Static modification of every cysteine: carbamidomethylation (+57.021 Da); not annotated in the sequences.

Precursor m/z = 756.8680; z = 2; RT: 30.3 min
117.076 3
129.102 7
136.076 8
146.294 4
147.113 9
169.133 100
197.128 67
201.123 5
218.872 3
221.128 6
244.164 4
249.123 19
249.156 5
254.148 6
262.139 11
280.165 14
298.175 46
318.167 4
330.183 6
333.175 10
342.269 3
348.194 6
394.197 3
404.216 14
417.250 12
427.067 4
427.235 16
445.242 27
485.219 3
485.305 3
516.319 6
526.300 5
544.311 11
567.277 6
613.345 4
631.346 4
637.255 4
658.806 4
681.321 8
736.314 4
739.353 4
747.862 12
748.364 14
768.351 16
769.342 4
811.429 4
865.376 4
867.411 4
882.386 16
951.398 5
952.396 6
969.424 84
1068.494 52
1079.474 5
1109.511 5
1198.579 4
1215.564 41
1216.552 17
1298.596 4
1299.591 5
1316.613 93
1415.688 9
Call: PVTFVSNSNYAADK
Est. probability: 99%
Lower-ranked matches: -
Formula: C67H101N17O23
Monoisotopic mass: 1511.7256 Da
Mass error: -2.8 ppm
Matched intensity: 89%
Bond coverage: 13 of 13
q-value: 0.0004
From protein: Beta-glucuronidase (GUSB, P08236)
Order taken from the database: none
Peak labels:
129.102 y1-18
136.076 immonium Y
147.113 y1
169.133 a2
197.128 b2
201.123 internal VT
221.128 internal TF-28
249.123 internal TF
262.139 y2
280.165 b3-18
298.175 b3
330.183 internal VTF-18
333.175 y3
348.194 internal VTF
404.216 y4
417.250 a4
427.235 b4-18
445.242 b4
485.219 y9^2
516.319 a5
526.300 b5-18
544.311 b5
567.277 y5
631.346 b6
658.806 y12^2
681.321 y6
747.862 parent-18^2
748.364 parent-17^2
768.351 y7
865.376 y8-17
882.386 y8
952.396 y9-17
969.424 y9
1068.494 y10
1109.511 b10
1215.564 y11
1298.596 y12-18
1299.591 y12-17
1316.613 y12
1415.688 y13

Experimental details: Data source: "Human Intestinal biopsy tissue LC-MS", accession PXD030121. The sample is from Homo sapiens. Sample details: material: colon biopsy tissue; clinical group: severe ulcerative colitis; treatment: none (no infliximab history). Digest: trypsin. Spectra were acquired by HCD fragmentation; the instrument was Orbitrap Exploris 480.